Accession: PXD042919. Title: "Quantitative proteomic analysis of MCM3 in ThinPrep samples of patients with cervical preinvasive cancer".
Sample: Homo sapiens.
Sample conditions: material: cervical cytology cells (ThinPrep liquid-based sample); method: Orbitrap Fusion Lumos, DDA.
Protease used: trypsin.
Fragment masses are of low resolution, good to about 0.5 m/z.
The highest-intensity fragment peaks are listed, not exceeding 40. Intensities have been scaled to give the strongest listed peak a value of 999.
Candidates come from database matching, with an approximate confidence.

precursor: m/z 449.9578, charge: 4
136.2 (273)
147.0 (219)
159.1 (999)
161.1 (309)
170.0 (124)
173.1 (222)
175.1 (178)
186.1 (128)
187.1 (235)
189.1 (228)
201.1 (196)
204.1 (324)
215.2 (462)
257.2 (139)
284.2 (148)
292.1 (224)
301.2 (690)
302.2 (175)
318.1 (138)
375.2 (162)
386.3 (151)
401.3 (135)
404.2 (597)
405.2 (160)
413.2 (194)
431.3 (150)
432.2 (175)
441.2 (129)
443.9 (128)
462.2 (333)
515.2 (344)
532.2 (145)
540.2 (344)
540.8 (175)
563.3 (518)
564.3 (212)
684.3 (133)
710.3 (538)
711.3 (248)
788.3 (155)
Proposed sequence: YKKPECQSDWQCPGK 99%
Monoisotopic mass: 1795.8022 Da
Matched intensity: 48%
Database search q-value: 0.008
Protein: Antileukoproteinase (SLPI, P03973)
Organism: Homo sapiens
Precursor neutral mass: 1795.802 Da
Identified fragments: 147.0 is y1, 204.1 is y2, 301.2 is y3, 404.2 is y4, 532.2 is y5, 292.1 is b2, 375.2 is b6^2, 540.2 is b9^2, 186.1 is y2-H2O, 187.1 is y2-NH3, 284.2 is y3-NH3, 386.3 is y4-H2O, 515.2 is y5-NH3, 788.3 is b13-H2O^2, 159.1 is imm W, 405.2 is y4+i